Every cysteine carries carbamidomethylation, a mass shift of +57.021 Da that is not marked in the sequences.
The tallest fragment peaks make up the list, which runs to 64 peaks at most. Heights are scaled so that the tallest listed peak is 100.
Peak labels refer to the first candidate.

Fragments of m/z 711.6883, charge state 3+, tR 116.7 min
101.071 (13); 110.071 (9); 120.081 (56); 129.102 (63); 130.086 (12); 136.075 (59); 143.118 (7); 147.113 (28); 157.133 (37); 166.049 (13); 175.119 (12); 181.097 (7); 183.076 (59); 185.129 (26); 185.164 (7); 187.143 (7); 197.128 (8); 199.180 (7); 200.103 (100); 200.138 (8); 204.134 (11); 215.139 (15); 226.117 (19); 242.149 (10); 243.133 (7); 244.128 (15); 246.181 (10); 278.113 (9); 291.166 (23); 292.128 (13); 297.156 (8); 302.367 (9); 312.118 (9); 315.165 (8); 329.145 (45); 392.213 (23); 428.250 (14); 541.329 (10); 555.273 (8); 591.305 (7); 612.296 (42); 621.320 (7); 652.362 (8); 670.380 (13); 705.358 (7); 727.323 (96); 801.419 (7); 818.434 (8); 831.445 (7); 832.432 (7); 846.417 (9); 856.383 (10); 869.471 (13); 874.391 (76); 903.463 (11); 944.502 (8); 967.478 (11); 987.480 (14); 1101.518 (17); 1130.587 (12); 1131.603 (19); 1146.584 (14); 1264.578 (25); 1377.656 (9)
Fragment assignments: y1 at 147.113 | y2 at 204.134 | y3 at 291.166 | y4 at 392.213 | y5 at 555.273 | y6 at 612.296 | y7 at 727.323 | y8 at 874.391 | y9 at 987.480 | y10 at 1101.518 | y11 at 1264.578 | y12 at 1377.656 | y15++ at 846.417 | y17++ at 967.478 | b2 at 200.103 | b3 at 329.145 | b8 at 869.471 | b10 at 1146.584 | y1-H2O at 129.102 | y1-NH3 at 130.086 | y8-H2O at 856.383 | b2-NH3 at 183.076 | b3-NH3 at 312.118 | b11-H2O++ at 621.320 | int(IA-CO) at 157.133 | int(IA) at 185.129 | int(EI-CO) at 215.139 | int(EI) at 243.133 | int(DK) at 244.128 | int(YN) at 278.113 | int(ADK) at 315.165 | int(IADK) at 428.250 | imm(Q) at 101.071 | imm(F) at 120.081 | imm(Y) at 136.075
First choice: AQEIADKIYNLFN[Deamidated]GYTSGK
Confidence: 99%
Not ruled out: nothing close
Cleavages seen: 15 of 18 | Residues whose order the peaks leave open: A1-Q2, A5-K7

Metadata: Species listed for the study: Mus musculus and Rattus norvegicus. Conditions of this sample: material: brain membrane fraction; treatment: none (input membranes); method: Q Exactive HF-X, HCD top25. Enzymatic digestion was performed using trypsin. Acquired with HCD fragmentation.